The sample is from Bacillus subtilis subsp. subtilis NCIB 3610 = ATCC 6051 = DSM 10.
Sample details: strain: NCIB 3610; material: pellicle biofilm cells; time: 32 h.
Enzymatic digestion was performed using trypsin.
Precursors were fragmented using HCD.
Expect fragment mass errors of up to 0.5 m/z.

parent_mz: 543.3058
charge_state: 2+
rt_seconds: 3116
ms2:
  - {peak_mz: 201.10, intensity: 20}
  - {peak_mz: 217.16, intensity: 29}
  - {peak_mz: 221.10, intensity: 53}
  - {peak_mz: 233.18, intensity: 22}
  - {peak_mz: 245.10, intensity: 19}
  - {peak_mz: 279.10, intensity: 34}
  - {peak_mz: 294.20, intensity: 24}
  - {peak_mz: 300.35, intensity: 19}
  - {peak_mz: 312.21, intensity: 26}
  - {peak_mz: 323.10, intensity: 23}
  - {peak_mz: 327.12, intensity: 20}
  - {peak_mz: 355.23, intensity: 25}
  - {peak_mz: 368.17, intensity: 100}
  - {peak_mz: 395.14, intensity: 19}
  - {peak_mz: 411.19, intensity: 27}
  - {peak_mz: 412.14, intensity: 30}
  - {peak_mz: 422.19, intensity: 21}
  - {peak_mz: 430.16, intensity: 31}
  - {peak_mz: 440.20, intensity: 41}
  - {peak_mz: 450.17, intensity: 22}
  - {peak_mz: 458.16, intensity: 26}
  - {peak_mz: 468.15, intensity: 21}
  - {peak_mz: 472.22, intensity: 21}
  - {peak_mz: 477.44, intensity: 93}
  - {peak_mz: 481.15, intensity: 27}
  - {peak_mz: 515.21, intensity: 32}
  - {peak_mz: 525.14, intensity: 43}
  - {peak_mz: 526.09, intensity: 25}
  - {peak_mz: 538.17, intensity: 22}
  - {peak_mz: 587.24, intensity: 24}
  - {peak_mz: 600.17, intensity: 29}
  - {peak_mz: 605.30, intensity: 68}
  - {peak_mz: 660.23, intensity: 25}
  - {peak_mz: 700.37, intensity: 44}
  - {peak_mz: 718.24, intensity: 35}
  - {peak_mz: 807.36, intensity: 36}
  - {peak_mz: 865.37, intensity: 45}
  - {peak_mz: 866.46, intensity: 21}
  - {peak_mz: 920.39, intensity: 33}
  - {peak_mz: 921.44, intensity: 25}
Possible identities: {"GYFIKPTIF": 0.99}
Modified residues: none; Calculated mass: 1084.5957 Da; Bonds covered: 7 of 8; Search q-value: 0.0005; Protein's organism: Bacillus subtilis; Cleavage: one end was not made by the enzyme
Peak labels: 221.10 -> b_2, 279.10 -> y_2, 368.17 -> b_3, 477.44 -> y_4, 481.15 -> b_4, 515.21 -> y_8 2+, 587.24 -> y_5-H2O, 605.30 -> y_5, 718.24 -> y_6, 807.36 -> b_7, 865.37 -> y_7, 866.46 -> y_7 13C, 920.39 -> b_8, 921.44 -> b_8 13C